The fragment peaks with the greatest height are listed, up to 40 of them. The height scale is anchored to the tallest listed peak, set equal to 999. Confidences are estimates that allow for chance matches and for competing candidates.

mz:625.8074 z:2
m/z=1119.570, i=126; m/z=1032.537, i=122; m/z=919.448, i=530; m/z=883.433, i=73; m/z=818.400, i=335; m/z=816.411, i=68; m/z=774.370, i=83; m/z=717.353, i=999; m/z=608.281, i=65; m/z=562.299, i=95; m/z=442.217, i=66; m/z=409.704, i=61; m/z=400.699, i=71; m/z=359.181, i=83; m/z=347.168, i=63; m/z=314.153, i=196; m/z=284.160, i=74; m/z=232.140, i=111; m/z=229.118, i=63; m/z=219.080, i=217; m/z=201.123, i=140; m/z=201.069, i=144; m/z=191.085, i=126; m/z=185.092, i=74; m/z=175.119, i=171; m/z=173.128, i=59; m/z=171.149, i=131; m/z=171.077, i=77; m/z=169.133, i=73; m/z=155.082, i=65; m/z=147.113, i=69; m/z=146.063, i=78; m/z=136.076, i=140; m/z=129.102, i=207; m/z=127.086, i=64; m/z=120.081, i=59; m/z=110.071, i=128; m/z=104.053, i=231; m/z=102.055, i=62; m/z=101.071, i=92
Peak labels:
101.071	Q immonium
102.055	E immonium
104.053	M immonium
173.128	int. SL-CO
175.119	y1
191.085	a2
201.069	b2-H2O
201.123	int. SL
219.080	b2
314.153	b3-H2O
359.181	y6 2+
400.699	y7-H2O 2+
409.704	y7 2+
717.353	y6
818.400	y7
919.448	y8
1032.537	y9
1119.570	y10
Putative peptide: MSLTTPTQSER
Conf.: 99%
Mods: none; Calculated monoisotopic mass: 1249.5973 Da; Matched intensity: 66%; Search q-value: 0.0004; From protein: Versican core protein (VCAN, P13611); Position in protein: 1774-1784; Organism: Homo sapiens; Cleavage: one end was not made by the enzyme; Stretches of unproven order: P6-E10

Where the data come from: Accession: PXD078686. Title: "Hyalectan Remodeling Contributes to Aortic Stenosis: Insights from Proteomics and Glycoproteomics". Organism of origin: Homo sapiens. The digest was prepared with trypsin. Mass spectrometer Q Exactive HF, fragmentation HCD.